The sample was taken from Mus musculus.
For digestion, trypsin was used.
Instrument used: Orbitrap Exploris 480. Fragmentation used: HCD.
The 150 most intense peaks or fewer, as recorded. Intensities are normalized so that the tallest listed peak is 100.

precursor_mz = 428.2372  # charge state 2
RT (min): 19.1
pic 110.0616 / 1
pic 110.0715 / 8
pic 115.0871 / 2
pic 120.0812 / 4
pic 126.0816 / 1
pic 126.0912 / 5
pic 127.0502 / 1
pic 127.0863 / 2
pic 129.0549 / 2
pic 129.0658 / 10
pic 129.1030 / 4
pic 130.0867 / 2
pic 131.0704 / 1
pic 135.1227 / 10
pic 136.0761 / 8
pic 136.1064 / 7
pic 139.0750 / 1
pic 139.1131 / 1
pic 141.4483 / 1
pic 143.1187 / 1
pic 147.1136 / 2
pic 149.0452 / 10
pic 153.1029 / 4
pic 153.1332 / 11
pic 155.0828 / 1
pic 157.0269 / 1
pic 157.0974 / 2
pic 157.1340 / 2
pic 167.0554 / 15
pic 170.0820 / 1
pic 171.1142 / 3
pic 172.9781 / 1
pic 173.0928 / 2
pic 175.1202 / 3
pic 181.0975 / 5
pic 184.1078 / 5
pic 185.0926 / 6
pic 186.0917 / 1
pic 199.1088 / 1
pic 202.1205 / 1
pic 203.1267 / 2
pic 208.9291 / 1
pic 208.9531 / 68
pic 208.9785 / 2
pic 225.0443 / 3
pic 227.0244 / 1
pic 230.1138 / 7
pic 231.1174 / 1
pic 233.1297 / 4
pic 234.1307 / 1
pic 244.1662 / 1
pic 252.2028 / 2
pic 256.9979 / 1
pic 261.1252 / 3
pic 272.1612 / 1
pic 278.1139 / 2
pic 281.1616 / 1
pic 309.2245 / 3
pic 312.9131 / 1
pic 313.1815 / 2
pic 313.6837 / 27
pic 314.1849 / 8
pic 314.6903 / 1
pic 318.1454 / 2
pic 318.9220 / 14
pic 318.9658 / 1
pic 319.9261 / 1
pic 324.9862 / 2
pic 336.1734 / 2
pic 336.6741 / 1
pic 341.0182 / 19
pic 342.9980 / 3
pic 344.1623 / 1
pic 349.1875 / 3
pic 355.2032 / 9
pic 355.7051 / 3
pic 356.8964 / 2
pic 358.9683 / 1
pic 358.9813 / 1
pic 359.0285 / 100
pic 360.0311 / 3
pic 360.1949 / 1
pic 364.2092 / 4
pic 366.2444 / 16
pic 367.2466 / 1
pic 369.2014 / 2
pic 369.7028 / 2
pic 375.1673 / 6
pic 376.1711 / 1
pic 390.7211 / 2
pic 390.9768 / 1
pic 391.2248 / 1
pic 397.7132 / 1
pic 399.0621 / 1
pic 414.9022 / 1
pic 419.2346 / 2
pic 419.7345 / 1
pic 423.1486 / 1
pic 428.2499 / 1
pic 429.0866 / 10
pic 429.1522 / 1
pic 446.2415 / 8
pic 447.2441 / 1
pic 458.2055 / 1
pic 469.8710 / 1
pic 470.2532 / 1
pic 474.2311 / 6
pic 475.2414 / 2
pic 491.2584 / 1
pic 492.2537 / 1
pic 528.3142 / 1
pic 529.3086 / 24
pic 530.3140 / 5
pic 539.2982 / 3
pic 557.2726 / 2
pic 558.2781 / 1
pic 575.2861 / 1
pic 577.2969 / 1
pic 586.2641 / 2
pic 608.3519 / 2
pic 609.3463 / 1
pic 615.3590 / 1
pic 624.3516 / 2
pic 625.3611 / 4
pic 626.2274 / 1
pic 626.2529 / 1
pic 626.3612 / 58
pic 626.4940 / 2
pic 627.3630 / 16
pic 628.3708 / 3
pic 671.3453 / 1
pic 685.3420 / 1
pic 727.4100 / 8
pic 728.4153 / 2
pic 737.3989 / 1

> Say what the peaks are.
m/z 153.1332: y1+ +K(+6)
m/z 252.2028: y2+ +V
m/z 309.2245: y3+ +G
m/z 366.2444: y4+ +G
m/z 529.3086: y5+ +Y
m/z 626.3612: y6+ +P
m/z 313.6837: y6++
m/z 727.4100: y7+ +T
m/z 364.2092: y7++
m/z 129.0658: b2+ +GA
m/z 230.1138: b3+ +T
m/z 135.1227: y1-H2O+
m/z 136.1064: y1-NH3+
m/z 355.2032: y7-H2O++
m/z 390.7211: y8-H2O++
m/z 586.2641: b7-H2O+
m/z 202.1205: a3+
m/z 419.2346: precursor-H2O++
m/z 278.1139: int YGG
m/z 318.1454: int PYG
m/z 375.1673: int PYGG
m/z 136.0761: Imm-Y
m/z 231.1174: b3+ isotope
m/z 314.1849: y6++ isotope
m/z 355.7051: y7-H2O++ isotope
m/z 367.2466: y4+ isotope
m/z 376.1711: int PYGG isotope
m/z 391.2248: y8-H2O++ isotope
m/z 419.7345: precursor-H2O++ isotope
m/z 530.3140: y5+ isotope
m/z 627.3630: y6+ isotope
m/z 628.3708: y6+ 2nd isotope
m/z 728.4153: y7+ isotope

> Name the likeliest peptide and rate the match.
GATPYGGVK(+6)
Probability: 99%

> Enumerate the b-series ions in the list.
b2 and b3.

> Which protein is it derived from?
Acetyl-CoA acetyltransferase, mitochondrial (Acat1, Q8QZT1), residues 163 to 171.